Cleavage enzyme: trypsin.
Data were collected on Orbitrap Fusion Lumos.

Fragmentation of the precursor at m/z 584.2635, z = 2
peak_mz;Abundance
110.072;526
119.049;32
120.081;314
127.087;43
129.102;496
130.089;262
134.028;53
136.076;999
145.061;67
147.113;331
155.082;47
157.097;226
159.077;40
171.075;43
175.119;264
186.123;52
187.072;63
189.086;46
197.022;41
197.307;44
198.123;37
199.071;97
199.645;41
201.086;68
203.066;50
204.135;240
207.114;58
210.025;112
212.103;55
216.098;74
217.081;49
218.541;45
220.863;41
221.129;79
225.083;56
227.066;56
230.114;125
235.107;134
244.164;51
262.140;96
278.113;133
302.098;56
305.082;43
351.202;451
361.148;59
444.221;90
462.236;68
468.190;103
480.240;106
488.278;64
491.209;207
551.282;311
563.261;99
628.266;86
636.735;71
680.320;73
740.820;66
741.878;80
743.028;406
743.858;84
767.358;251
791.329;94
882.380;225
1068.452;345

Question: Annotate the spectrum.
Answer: 147.113 y1 +K | 204.135 y2 +G | 351.202 y3 +F | 480.240 y4 +E | 551.282 y5 +A | 680.320 y6 +E | 767.358 y7 +S | 882.380 y8 +D | 1068.452 y10 +GE | 157.097 b2 +VG | 186.123 y2-H2O | 462.236 y4-H2O | 129.102 a2 | 302.098 GED internal | 120.081 F immonium

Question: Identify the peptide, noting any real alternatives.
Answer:
1) VGEDSEAEFGK (99%)